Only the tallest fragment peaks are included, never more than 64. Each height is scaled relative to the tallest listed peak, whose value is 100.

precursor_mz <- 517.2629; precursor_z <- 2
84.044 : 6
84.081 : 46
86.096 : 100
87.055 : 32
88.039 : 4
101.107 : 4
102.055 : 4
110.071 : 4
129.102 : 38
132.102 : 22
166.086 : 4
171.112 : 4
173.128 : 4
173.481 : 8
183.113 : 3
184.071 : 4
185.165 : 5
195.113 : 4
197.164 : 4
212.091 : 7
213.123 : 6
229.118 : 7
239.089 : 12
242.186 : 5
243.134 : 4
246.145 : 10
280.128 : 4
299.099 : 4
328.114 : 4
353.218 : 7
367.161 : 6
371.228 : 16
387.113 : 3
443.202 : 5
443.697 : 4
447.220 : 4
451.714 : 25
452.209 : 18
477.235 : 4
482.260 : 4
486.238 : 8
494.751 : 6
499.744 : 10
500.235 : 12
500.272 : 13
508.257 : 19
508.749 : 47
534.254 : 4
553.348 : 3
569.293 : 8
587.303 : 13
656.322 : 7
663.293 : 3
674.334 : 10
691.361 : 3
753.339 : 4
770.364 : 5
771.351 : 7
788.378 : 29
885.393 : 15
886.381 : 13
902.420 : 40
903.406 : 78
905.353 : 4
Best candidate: KLEESSNNL, 99%
Matched intensity: 64%
Bond coverage: 7 of 8
Protein match: Dystonin (DST, Q03001)
Organism: Homo sapiens
Observed mass: 1032.511 Da
Order not fixed by the main ion series: K1-L2
Fragment assignments:
84.04	imm E-H2O
84.08	imm K-NH3
86.10	imm L/I
87.06	imm N
101.11	a(1)
102.06	imm E
132.10	y(1)
229.12	y(2)-NH3
242.19	b(2)
243.13	LE internal
246.15	y(2)
353.22	b(3)-H2O
371.23	b(3)
443.20	b(8)-NH3++
447.22	y(4)
451.71	b(8)++
482.26	b(4)-H2O
500.27	b(4)
508.26	precursor-H2O++
508.75	precursor-NH3++
534.25	y(5)
569.29	b(5)-H2O
587.30	b(5)
656.32	b(6)-H2O
663.29	y(6)
674.33	b(6)
770.36	b(7)-H2O
771.35	b(7)-NH3
788.38	b(7)
885.39	b(8)-NH3
902.42	b(8)

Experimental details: The sample was sourced from Homo sapiens. Recorded for this sample: run type: fraction series; strain: SK-N-MC expressing HLA-A*02:01; material: cells; health: Ewing sarcoma; treatment: interferon gamma; dose: 100 IU/mL; time: 24 h; extract: HLA class I peptides (bb7.2 immunoprecipitation); fraction: 10. Protease treatment was omitted before the peptides were measured. Tandem mass spectra were obtained on Orbitrap Fusion by means of HCD fragmentation.